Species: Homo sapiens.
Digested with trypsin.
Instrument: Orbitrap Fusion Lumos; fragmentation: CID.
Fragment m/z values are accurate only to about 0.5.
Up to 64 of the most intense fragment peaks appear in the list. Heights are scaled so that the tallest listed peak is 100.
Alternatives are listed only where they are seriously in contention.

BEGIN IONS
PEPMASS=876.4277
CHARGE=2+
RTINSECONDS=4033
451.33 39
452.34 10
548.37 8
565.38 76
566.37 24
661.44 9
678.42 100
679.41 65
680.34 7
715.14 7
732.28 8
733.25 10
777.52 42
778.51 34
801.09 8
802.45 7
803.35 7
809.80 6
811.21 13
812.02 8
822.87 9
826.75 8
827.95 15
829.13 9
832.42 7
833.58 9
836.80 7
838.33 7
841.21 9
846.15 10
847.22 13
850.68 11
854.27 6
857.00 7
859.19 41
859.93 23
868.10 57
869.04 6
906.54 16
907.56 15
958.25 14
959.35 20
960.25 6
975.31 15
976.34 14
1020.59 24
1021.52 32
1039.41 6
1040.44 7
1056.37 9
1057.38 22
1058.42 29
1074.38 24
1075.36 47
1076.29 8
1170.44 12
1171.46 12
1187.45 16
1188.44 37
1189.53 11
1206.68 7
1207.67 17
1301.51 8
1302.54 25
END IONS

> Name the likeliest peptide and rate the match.
GDDEEWNEVLNK[+304.2071]
Confidence: 0.99

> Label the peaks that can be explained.
y1 at 451.33 | y1 isotope at 452.34 | y2-NH3 at 548.37 | y2 at 565.38 | y2 isotope at 566.37 | y3-NH3 at 661.44 | y3 at 678.42 | b6 at 732.28 | y4 at 777.52 | b7 at 846.15 | y5 at 906.54 | b8-NH3 at 958.25 | b8 at 975.31 | y6 at 1020.59 | b9-H2O at 1056.37 | b9-NH3 at 1057.38 | b9 at 1074.38 | b10-NH3 at 1170.44 | b10 at 1187.45 | y7 at 1206.68 | b11 at 1301.51